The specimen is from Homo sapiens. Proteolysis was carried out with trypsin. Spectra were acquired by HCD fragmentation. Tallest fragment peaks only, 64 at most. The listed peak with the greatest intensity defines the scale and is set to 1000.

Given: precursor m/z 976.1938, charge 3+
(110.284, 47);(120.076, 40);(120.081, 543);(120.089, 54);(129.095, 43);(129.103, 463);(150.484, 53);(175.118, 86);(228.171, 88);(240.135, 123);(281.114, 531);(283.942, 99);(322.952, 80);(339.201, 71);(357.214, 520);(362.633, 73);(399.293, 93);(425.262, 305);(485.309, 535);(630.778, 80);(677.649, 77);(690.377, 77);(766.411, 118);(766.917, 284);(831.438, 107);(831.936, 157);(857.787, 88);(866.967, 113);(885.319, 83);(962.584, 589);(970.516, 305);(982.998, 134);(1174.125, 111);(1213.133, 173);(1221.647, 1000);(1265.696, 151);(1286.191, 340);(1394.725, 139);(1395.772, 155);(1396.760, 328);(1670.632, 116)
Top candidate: KEVKPPALSMSNLHEATMPVLLDHLR
Conf.: very likely, 90%
PTMs: none; Chemical formula: C129H216N36O37S2; Source protein: Protein FAM13C (FAM13C, Q8NE31); Residues: 494-519; Precursor neutral mass: 2925.560 Da; Order not shown by the fragments: K1-V3, P5-L13, T17-M18, P19-D23, H24-L25
Peak identities:
175.118 y1+
228.171 internal VK
240.135 b2-H2O+
339.201 b3-H2O+
357.214 b3+
425.262 y3+
485.309 b4+
766.411 y13++
766.917 b14++
831.438 b15++
831.936 b15++ M+1
866.967 b16++
962.584 y8+
970.516 precursor-NH3+++
982.998 b18++
1213.133 y22-NH3++
1221.647 y22++
1265.696 y11+
1394.725 y12+
1395.772 b13+